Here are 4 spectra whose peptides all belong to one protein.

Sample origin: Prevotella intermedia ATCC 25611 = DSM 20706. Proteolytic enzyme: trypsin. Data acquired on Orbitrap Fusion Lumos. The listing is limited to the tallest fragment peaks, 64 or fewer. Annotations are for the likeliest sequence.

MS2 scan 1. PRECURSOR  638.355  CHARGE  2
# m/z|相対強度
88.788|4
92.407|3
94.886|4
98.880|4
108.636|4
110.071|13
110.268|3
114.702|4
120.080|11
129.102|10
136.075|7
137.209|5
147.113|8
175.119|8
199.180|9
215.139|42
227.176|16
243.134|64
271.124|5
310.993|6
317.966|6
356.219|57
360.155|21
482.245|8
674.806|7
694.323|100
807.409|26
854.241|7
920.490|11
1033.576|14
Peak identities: 120.080 = imm. F, 129.102 = y1-H2O+, 147.113 = y1+, 199.180 = LL-CO internal, 215.139 = a2+, 227.176 = LL internal, 243.134 = b2+, 356.219 = b3+, 360.155 = PDF internal, 482.245 = y4+, 694.323 = y6+, 807.409 = y7+, 920.490 = y8+, 1033.576 = y9+
Proposed sequence: IELLIPDFMGK - firm, 99%

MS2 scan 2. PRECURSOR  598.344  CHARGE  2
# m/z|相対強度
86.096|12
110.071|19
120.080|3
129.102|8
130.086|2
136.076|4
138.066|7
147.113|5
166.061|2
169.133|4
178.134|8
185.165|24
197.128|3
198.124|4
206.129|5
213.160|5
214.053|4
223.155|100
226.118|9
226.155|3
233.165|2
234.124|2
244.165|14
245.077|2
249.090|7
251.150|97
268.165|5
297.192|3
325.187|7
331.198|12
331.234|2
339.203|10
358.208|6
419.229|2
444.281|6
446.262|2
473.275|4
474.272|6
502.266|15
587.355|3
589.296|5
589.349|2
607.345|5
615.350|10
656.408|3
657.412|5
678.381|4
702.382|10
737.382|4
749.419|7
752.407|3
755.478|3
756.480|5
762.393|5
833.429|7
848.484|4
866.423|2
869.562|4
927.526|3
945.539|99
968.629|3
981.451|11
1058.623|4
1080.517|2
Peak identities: 86.096 = imm. L/I, 110.071 = imm. H, 129.102 = y1-H2O+, 130.086 = y1-NH3+, 136.076 = imm. Y, 147.113 = y1+, 169.133 = PV-CO internal, 197.128 = PV internal, 223.155 = a2+, 226.155 = y2-H2O+, 244.165 = y2+, 251.150 = b2+, 268.165 = PVA internal, 331.198 = y3+, 339.203 = PVAA internal, 419.229 = AAYI internal, 444.281 = y4+, 473.275 = y9++, 502.266 = PVAAY internal, 589.349 = b6+, 607.345 = y5+, 615.350 = PVAAYI internal, 678.381 = y6+, 749.419 = y7+, 752.407 = b7+, 848.484 = y8+, 927.526 = y9-H2O+, 945.539 = y9+, 1058.623 = y10+
Proposed sequence: HLPVAAYISPK - firm, 99%
Likely interfering peptide: LVDEYQDAIK, charge 2, m/z 597.30; its peaks: 213.160 = b2+, 331.234 = y3+, 446.262 = y4+, 737.382 = y6+, 866.423 = y7+, 981.451 = y8+, 1080.517 = y9+

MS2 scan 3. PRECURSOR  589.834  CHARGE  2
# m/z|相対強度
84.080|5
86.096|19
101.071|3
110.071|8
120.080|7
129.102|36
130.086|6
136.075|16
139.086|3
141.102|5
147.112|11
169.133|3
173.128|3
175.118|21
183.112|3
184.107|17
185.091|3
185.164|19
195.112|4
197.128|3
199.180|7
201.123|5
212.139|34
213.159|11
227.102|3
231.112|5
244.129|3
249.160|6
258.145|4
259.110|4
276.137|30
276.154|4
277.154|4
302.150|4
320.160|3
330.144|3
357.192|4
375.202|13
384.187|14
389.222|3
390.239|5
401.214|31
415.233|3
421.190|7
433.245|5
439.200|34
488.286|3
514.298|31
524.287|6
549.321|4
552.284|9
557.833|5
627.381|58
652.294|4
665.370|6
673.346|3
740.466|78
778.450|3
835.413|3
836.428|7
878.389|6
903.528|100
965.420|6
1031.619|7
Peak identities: 84.080 = imm. K-NH3, 86.096 = imm. L/I, 136.075 = imm. Y, 175.118 = y1+, 212.139 = b2-CH4SO+, 227.102 = PE internal, 249.160 = YI-CO internal, 259.110 = b2-NH3+, 276.137 = b2+, 277.154 = YI internal, 375.202 = b3-CH4SO+, 384.187 = y3-NH3+, 390.239 = YII internal, 401.214 = y3+, 421.190 = b3-H2O+, 439.200 = b3+, 488.286 = b4-CH4SO+, 514.298 = y4+, 524.287 = a4+, 552.284 = b4+, 557.833 = p-CH4SO++, 627.381 = y5+, 665.370 = b5+, 740.466 = y6+, 778.450 = b6+, 903.528 = y7+, 1031.619 = y8+
Proposed sequence: M[+15.9949]KYIIIPER - firm, 99%

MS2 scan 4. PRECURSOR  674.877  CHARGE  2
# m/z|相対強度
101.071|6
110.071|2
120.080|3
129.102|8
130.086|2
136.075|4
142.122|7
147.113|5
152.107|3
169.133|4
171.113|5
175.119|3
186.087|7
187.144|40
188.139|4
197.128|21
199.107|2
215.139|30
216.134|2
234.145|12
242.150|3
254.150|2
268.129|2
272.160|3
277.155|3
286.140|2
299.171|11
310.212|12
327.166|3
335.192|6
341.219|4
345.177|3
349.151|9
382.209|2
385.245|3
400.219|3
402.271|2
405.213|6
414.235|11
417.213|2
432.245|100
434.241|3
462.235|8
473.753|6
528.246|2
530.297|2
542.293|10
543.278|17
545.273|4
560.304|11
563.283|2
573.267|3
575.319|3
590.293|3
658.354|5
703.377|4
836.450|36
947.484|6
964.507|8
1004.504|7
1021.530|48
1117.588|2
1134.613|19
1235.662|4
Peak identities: 101.071 = imm. Q, 129.102 = y1-H2O+, 130.086 = y1-NH3+, 136.075 = imm. Y, 147.113 = y1+, 171.113 = LG internal, 186.087 = GQ internal, 187.144 = a2+, 197.128 = b2-H2O+, 199.107 = PT internal, 215.139 = b2+, 216.134 = y2-H2O+, 234.145 = y2+, 242.150 = LQ internal, 254.150 = TLG-H2O internal, 268.129 = PTS-H2O internal, 272.160 = TLG internal, 277.155 = YL internal, 286.140 = PTS internal, 299.171 = LGQ internal, 310.212 = b3-H2O+, 327.166 = QPT internal, 335.192 = y3+, 349.151 = GQY internal, 385.245 = b4+, 400.219 = TLGQ internal, 405.213 = QYL internal, 414.235 = y4-H2O+, 432.245 = y4+, 462.235 = LGQY internal, 473.753 = y8-H2O++, 542.293 = y5-H2O+, 543.278 = y5-NH3+, 560.304 = y5+, 658.354 = b6-H2O+, 836.450 = y7+, 947.484 = y8-NH3+, 964.507 = y8+, 1004.504 = y9-NH3+, 1021.530 = y9+, 1117.588 = y10-NH3+, 1134.613 = y10+, 1235.662 = y11+
Proposed sequence: LTLGQYLQPTSK - firm, 99%

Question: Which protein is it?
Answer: Lipoyl synthase (lipA, A0A2M8TQ23).

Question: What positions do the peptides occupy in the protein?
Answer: MKYIIIPER (1-9), IELLIPDFMGK (460-470), LTLGQYLQPTSK (552-563), HLPVAAYISPK (564-574).

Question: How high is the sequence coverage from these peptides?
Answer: Residues covered: 43; residues in the protein: 607; coverage: 7%.